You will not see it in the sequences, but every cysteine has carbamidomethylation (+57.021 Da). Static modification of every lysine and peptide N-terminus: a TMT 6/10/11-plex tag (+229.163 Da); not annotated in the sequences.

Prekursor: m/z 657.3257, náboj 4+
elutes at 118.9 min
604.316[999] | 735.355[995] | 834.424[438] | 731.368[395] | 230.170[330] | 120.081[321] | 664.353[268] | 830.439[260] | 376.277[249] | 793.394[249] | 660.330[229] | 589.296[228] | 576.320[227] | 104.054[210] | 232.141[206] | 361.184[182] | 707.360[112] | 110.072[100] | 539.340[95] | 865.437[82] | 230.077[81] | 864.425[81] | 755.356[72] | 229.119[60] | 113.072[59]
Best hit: SASEMVLADDNFSSIVAAVEEGR 90%
Mods: only the fixed ones
Molecular formula: C108[13C]4H181N28[15N]O41S
Mass error: -2.2 ppm
Matched intensity: 81%
Observed mass: 2625.274 Da
Order not fixed by the main ion series: S1-E4, L7-I15, V19-E20, G22-R23
Peak assignments:
| m/z | ion |
|---|---|
| 604.316 | b4 |
| 735.355 | b5 |
| 834.424 | b6 |
| 731.368 | y7 |
| 230.170 | cleaved tag |
| 120.081 | Imm-F |
| 830.439 | y8 |
| 660.330 | y6 |
| 589.296 | y5 |
| 576.320 | a4 |
| 104.054 | Imm-M |
| 232.141 | y2 |
| 361.184 | y3 |
| 707.360 | a5 |
| 230.077 | int(DN) |
| 229.119 | int(VE) |

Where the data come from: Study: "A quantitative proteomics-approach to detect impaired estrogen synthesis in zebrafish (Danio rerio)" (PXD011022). Sample species: Danio rerio. Tissue homogenized in urea/thiourea/CHAPS/TEAB; TCEP reduction, iodoacetamide alkylation, overnight trypsin digestion; TMT-6plex labelling and pooling; nanoLC gradient 5–95% acetonitrile, data-dependent acquisition on Q Exactive. Sample details: material: liver; time: 21 days exposure. Digestion was done with trypsin. Instrument used: Q Exactive.